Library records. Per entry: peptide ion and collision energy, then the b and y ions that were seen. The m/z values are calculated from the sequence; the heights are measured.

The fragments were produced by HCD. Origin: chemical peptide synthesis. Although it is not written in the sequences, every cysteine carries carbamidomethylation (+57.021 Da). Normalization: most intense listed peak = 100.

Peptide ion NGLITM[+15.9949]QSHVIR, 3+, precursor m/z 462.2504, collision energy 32
172.072 -- 54 [b2]
175.119 -- 28 [y1]
262.669 -- 4 [y4²⁺]
285.156 -- 48 [b3]
288.203 -- 24 [y2]
306.185 -- 3 [y5²⁺]
370.214 -- 5 [y6²⁺]
387.271 -- 22 [y3]
443.732 -- 41 [y7²⁺]
494.256 -- 100 [y8²⁺]
499.740 -- 4 [b9²⁺]
524.330 -- 30 [y4]
550.798 -- 33 [y9²⁺]
607.340 -- 3 [y10²⁺]
611.362 -- 54 [y5]
635.850 -- 4 [y11²⁺]
739.421 -- 64 [y6]
886.456 -- 16 [y7]
987.504 -- 14 [y8]
998.472 -- 2 [b9]

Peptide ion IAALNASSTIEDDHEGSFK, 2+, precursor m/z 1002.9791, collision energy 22
185.128 -- 25 [b2]
256.166 -- 43 [b3]
438.235 -- 23 [y4]
554.330 -- 28 [b6]
704.336 -- 31 [y6]
818.858 -- 37 [y15²⁺]
819.363 -- 23 [y7]
875.400 -- 45 [y16²⁺]
910.919 -- 72 [y17²⁺]
934.390 -- 29 [y8]
1063.433 -- 75 [y9]
1176.517 -- 32 [y10]
1277.564 -- 43 [y11]
1364.596 -- 71 [y12]
1451.629 -- 100 [y13]
1522.666 -- 32 [y14]
1636.708 -- 50 [y15]

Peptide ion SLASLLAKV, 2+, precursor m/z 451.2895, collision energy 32
118.086 -- 6 [y1]
201.123 -- 96 [b2]
246.181 -- 57 [y2]
272.160 -- 34 [b3]
272.197 -- 3 [y5²⁺]
317.218 -- 36 [y3]
359.193 -- 4 [b4]
430.302 -- 21 [y4]
543.386 -- 15 [y5]
585.361 -- 3 [b6]
630.419 -- 34 [y6]
701.456 -- 100 [y7]
814.540 -- 3 [y8]

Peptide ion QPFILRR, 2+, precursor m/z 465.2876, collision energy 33
175.119 -- 100 [y1]
226.119 -- 2 [b2]
279.198 -- 3 [y4²⁺]
331.220 -- 4 [y2]
352.732 -- 9 [y5²⁺]
373.187 -- 3 [b3]
378.232 -- 11 [b6²⁺]
401.258 -- 37 [y6²⁺]
444.304 -- 9 [y3]
557.388 -- 7 [y4]
704.457 -- 20 [y5]
755.456 -- 10 [b6]
801.509 -- 5 [y6]

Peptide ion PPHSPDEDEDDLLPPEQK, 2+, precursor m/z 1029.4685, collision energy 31
275.171 -- 3 [y2]
419.204 -- 6 [b4]
501.267 -- 8 [y4]
598.320 -- 100 [y5]
617.728 -- 3 [b11²⁺]
631.283 -- 1 [b6]
674.270 -- 1 [b12²⁺]
711.404 -- 3 [y6]
824.488 -- 2 [y7]
875.353 -- 1 [b8]
932.416 -- 10 [y16²⁺]
980.942 -- 4 [y17²⁺]
1119.422 -- 3 [b10]
1234.449 -- 4 [b11]
1347.534 -- 5 [b12]
1460.618 -- 28 [b13]

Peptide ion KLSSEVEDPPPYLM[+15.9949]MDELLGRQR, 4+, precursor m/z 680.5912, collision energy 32
175.119 -- 19 [y1]
242.186 -- 5 [b2]
303.178 -- 3 [y2]
322.684 -- 1 [b6²⁺]
329.218 -- 5 [b3]
371.738 -- 3 [y6²⁺]
387.206 -- 3 [b7²⁺]
416.250 -- 2 [b4]
436.259 -- 13 [y7²⁺]
444.719 -- 7 [b8²⁺]
493.245 -- 8 [b9²⁺]
541.772 -- 2 [b10²⁺]
545.293 -- 21 [b5]
546.609 -- 17 [y13³⁺]
559.293 -- 4 [y9²⁺]
578.960 -- 77 [y14³⁺]
611.311 -- 54 [y15³⁺]
632.810 -- 10 [y10²⁺]
644.361 -- 31 [b6]
689.352 -- 11 [y11²⁺]
728.372 -- 2 [b13²⁺]
770.884 -- 13 [y12²⁺]
773.404 -- 20 [b7]
819.411 -- 100 [y13²⁺]
867.937 -- 65 [y14²⁺]
871.511 -- 6 [y7]
888.431 -- 80 [b8]
916.463 -- 26 [y15²⁺]
985.484 -- 9 [b9]

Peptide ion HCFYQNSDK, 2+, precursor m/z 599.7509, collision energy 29
147.113 -- 41 [y1]
262.140 -- 23 [y2]
298.097 -- 70 [b2]
349.172 -- 10 [y3]
445.165 -- 10 [b3]
463.215 -- 15 [y4]
591.273 -- 49 [y5]
608.229 -- 14 [b4]
754.337 -- 36 [y6]
901.405 -- 83 [y7]
1052.389 -- 25 [b8]
1061.436 -- 100 [y8]

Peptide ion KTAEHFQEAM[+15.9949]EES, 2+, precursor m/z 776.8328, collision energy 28
106.050 -- 2 [y1]
230.150 -- 2 [b2]
235.092 -- 2 [y2]
364.135 -- 5 [y3]
430.230 -- 5 [b4]
486.233 -- 2 [b8²⁺]
511.170 -- 7 [y4]
521.751 -- 7 [b9²⁺]
567.289 -- 11 [b5]
582.208 -- 4 [y5]
595.269 -- 23 [b10²⁺]
659.790 -- 49 [b11²⁺]
711.250 -- 3 [y6]
714.357 -- 12 [b6]
724.312 -- 100 [b12²⁺]
839.309 -- 4 [y7]
842.416 -- 12 [b7]
971.458 -- 12 [b8]
986.377 -- 5 [y8]
1042.495 -- 15 [b9]
1123.436 -- 4 [y9]
1189.531 -- 10 [b10]
1318.573 -- 3 [b11]

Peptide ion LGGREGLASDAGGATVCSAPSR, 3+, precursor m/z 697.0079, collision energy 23
171.113 -- 1 [b2]
175.119 -- 1 [y1]
339.155 -- 14 [y6²⁺]
359.204 -- 37 [y3]
388.690 -- 9 [y7²⁺]
430.241 -- 15 [y4]
439.213 -- 13 [y8²⁺]
474.732 -- 5 [y9²⁺]
478.743 -- 21 [b10²⁺]
503.243 -- 6 [y10²⁺]
513.278 -- 2 [b5]
514.262 -- 14 [b11²⁺]
517.273 -- 26 [y5]
531.753 -- 8 [y11²⁺]
542.773 -- 9 [b12²⁺]
567.272 -- 5 [y12²⁺]
570.299 -- 2 [b6]
571.283 -- 22 [b13²⁺]
606.802 -- 30 [b14²⁺]
657.326 -- 32 [b15²⁺]
668.302 -- 3 [y14²⁺]
677.304 -- 100 [y6]
683.383 -- 4 [b7]
703.820 -- 1 [y15²⁺]
706.860 -- 13 [b16²⁺]
754.421 -- 9 [b8]
776.372 -- 44 [y7]
786.875 -- 9 [b17²⁺]
830.391 -- 5 [b18²⁺]
841.453 -- 4 [b9]
865.910 -- 8 [b19²⁺]
877.420 -- 52 [y8]
914.436 -- 3 [b20²⁺]
948.457 -- 11 [y9]
956.480 -- 10 [b10]
988.466 -- 1 [y21²⁺]
1005.478 -- 14 [y10]
1027.517 -- 13 [b11]
1062.500 -- 25 [y11]
1084.538 -- 10 [b12]
1133.537 -- 3 [y12]
1141.560 -- 7 [b13]
1212.597 -- 14 [b14]
1248.564 -- 2 [y13]
1313.644 -- 5 [b15]
1412.713 -- 4 [b16]

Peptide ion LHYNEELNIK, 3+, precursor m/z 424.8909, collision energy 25
147.113 -- 19 [y1]
244.166 -- 6 [y4²⁺]
251.150 -- 34 [b2]
260.197 -- 22 [y2]
264.632 -- 3 [b4²⁺]
329.153 -- 5 [b5²⁺]
374.240 -- 48 [y3]
393.674 -- 1 [b6²⁺]
414.214 -- 19 [b3]
487.324 -- 100 [y4]
528.257 -- 32 [b4]
616.366 -- 33 [y5]
657.299 -- 39 [b5]
745.409 -- 2 [y6]
786.342 -- 14 [b6]

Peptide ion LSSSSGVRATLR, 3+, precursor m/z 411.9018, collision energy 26
175.119 -- 3 [y1]
201.123 -- 6 [b2]
386.743 -- 1 [y7²⁺]
430.259 -- 4 [y8²⁺]
473.775 -- 7 [y9²⁺]
517.291 -- 59 [y10²⁺]
560.807 -- 100 [y11²⁺]

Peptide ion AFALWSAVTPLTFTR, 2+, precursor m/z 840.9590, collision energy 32
175.119 -- 5 [y1]
219.113 -- 35 [b2]
276.167 -- 2 [y2]
290.150 -- 74 [b3]
403.234 -- 13 [b4]
423.235 -- 3 [y3]
524.283 -- 4 [y4]
589.313 -- 9 [b5]
676.345 -- 4 [b6]
734.420 -- 39 [y6]
747.382 -- 4 [b7]
835.467 -- 44 [y7]
934.536 -- 45 [y8]
1005.573 -- 44 [y9]
1092.605 -- 100 [y10]
1278.684 -- 60 [y11]
1391.768 -- 6 [y12]
1462.805 -- 2 [y13]

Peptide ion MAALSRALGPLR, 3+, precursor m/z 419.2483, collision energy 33
175.119 -- 15 [y1]
203.085 -- 10 [b2]
274.122 -- 3 [b3]
385.256 -- 2 [y3]
391.753 -- 1 [y7²⁺]
435.269 -- 8 [y8²⁺]
442.277 -- 9 [y4]
491.811 -- 16 [y9²⁺]
527.330 -- 81 [y10²⁺]
555.361 -- 5 [y5]
562.849 -- 100 [y11²⁺]
626.398 -- 8 [y6]